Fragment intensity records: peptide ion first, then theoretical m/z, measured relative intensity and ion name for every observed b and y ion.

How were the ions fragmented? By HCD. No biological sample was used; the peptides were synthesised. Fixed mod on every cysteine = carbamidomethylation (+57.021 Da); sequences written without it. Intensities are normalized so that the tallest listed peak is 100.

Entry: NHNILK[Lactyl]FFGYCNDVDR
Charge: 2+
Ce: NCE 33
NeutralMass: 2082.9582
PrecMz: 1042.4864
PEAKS
mz:175.119; I:41; assignment:y1
mz:252.109; I:100; assignment:b2
mz:366.152; I:53; assignment:b3
mz:389.214; I:18; assignment:y3
mz:479.236; I:29; assignment:b4

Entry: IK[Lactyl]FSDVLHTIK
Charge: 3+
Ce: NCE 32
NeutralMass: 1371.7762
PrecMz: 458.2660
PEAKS
mz:147.113; I:100; assignment:y1
mz:249.655; I:18; assignment:y4^2+
mz:260.197; I:34; assignment:y2
mz:306.197; I:27; assignment:y5^2+
mz:314.207; I:95; assignment:b2
mz:355.732; I:18; assignment:y6^2+
mz:361.245; I:44; assignment:y3
mz:381.705; I:5; assignment:b6^2+
mz:413.245; I:11; assignment:y7^2+
mz:456.761; I:41; assignment:y8^2+
mz:461.276; I:26; assignment:b3
mz:498.303; I:68; assignment:y4
mz:506.777; I:16; assignment:b8^2+
mz:530.295; I:85; assignment:y9^2+
mz:548.308; I:4; assignment:b4
mz:557.301; I:22; assignment:b9^2+
mz:611.388; I:44; assignment:y5
mz:630.353; I:45; assignment:y10^2+
mz:663.335; I:16; assignment:b5
mz:710.456; I:30; assignment:y6
mz:762.403; I:6; assignment:b6
mz:825.483; I:42; assignment:y7
mz:912.515; I:75; assignment:y8
mz:1059.583; I:7; assignment:y9

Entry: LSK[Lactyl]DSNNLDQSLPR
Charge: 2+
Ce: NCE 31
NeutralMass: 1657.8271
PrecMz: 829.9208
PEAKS
mz:175.119; I:93; assignment:y1
mz:201.123; I:13; assignment:b2
mz:272.172; I:100; assignment:y2
mz:385.256; I:10; assignment:y3
mz:472.288; I:40; assignment:y4
mz:516.266; I:13; assignment:b4
mz:530.251; I:3; assignment:b9^2+
mz:600.346; I:23; assignment:y5
mz:715.373; I:20; assignment:y6
mz:729.863; I:3; assignment:y12^2+
mz:828.457; I:17; assignment:y7
mz:831.384; I:5; assignment:b7
mz:942.500; I:16; assignment:y8
mz:944.468; I:1; assignment:b8
mz:1056.543; I:15; assignment:y9
mz:1143.575; I:32; assignment:y10
mz:1187.554; I:3; assignment:b10
mz:1258.602; I:16; assignment:y11
mz:1274.586; I:3; assignment:b11
mz:1387.670; I:3; assignment:b12

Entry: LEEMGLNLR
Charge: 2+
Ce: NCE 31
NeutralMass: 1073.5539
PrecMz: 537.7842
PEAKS
mz:175.119; I:90; assignment:y1
mz:243.134; I:95; assignment:b2
mz:288.203; I:25; assignment:y2
mz:352.200; I:21; assignment:y6^2+
mz:372.177; I:33; assignment:b3
mz:402.246; I:22; assignment:y3
mz:416.721; I:1; assignment:y7^2+
mz:481.242; I:5; assignment:y8^2+
mz:515.330; I:23; assignment:y4
mz:560.238; I:3; assignment:b5
mz:572.352; I:56; assignment:y5
mz:703.392; I:30; assignment:y6
mz:832.435; I:100; assignment:y7
mz:961.477; I:31; assignment:y8

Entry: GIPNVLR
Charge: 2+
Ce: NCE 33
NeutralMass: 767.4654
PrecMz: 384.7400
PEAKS
mz:171.113; I:15; assignment:b2
mz:175.119; I:84; assignment:y1
mz:288.203; I:25; assignment:y2
mz:299.687; I:25; assignment:y5^2+
mz:387.271; I:29; assignment:y3
mz:501.314; I:86; assignment:y4
mz:598.367; I:100; assignment:y5